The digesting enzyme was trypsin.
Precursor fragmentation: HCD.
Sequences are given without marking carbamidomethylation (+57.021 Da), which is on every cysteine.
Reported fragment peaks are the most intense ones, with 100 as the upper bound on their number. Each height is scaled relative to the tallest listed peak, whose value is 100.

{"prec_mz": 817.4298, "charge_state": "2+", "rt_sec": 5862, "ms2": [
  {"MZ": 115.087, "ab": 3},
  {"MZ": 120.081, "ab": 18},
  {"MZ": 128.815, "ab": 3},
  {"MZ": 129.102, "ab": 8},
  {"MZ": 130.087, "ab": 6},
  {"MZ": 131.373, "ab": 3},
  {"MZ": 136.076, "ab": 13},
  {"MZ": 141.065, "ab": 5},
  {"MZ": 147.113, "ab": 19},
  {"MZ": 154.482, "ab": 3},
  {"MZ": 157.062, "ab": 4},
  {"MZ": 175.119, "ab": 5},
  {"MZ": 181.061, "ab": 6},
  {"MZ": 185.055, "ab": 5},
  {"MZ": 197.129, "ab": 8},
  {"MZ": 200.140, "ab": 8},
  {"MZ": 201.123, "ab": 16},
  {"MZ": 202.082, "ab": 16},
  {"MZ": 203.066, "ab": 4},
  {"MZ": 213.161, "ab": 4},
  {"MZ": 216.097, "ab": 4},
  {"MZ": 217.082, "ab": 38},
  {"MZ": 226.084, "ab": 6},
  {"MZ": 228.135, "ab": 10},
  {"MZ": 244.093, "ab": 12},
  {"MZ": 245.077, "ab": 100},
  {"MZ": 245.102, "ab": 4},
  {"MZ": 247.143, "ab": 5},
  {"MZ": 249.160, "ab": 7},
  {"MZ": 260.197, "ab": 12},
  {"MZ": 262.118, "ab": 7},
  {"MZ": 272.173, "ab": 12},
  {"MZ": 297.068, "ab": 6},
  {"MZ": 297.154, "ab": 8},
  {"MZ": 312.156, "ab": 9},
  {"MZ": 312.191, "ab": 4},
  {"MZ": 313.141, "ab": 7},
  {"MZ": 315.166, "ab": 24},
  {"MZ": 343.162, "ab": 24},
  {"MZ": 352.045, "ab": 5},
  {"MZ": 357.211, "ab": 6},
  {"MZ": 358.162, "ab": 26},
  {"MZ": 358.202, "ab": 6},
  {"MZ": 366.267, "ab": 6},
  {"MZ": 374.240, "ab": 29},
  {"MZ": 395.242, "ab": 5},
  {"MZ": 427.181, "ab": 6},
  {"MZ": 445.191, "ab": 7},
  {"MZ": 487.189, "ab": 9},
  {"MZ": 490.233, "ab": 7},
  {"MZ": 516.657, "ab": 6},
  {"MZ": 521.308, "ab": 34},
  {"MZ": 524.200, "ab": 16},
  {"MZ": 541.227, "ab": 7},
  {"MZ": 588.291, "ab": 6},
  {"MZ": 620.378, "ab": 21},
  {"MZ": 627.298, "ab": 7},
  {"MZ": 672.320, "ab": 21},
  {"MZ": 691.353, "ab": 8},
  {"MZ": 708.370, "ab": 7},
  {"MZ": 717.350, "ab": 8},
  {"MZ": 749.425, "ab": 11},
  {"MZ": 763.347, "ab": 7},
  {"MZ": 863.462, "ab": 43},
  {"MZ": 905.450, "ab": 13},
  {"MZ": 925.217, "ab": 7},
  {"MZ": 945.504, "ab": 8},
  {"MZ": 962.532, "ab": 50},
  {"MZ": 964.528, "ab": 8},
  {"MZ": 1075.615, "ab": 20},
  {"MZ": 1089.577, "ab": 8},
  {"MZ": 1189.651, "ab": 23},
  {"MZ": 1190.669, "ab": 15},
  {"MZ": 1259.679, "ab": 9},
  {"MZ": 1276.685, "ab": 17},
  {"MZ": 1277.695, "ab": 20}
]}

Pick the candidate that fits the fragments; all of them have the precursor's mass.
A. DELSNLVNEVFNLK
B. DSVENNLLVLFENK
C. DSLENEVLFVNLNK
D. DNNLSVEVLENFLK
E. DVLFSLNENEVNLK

(A)
The counts of b and y ions that match are 15 for A, 3 for B, 6 for C, 3 for D and 3 for E.

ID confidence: 0.99
What each peak is: 245.077 is b2; 962.532 is y8; 863.462 is y7; 217.082 is a2; 521.308 is y4; 374.240 is y3; 358.162 is b3; 343.162 is VNE internal; 315.166 is LSN internal; 1189.651 is y10; 620.378 is y5; 672.320 is b6; 1277.695 is y11 iso1; 1075.615 is y9; 147.113 is y1; 120.081 is imm F; 1276.685 is y11; 202.082 is SN internal; 201.123 is LS internal; 260.197 is y2; 244.093 is NE internal; 749.425 is y6; 228.135 is NL internal; 200.140 is NL-CO internal; 297.154 is LSN-H2O internal; 129.102 is y1-H2O; 945.504 is y8-NH3; 262.118 is FN internal; 490.233 is NEVF internal; 445.191 is b4; 541.227 is b5-H2O; 130.087 is y1-NH3; 427.181 is b4-H2O; 357.211 is y3-NH3; 226.084 is NE-H2O internal; 247.143 is VF internal; 216.097 is NE-CO internal; 213.161 is LV internal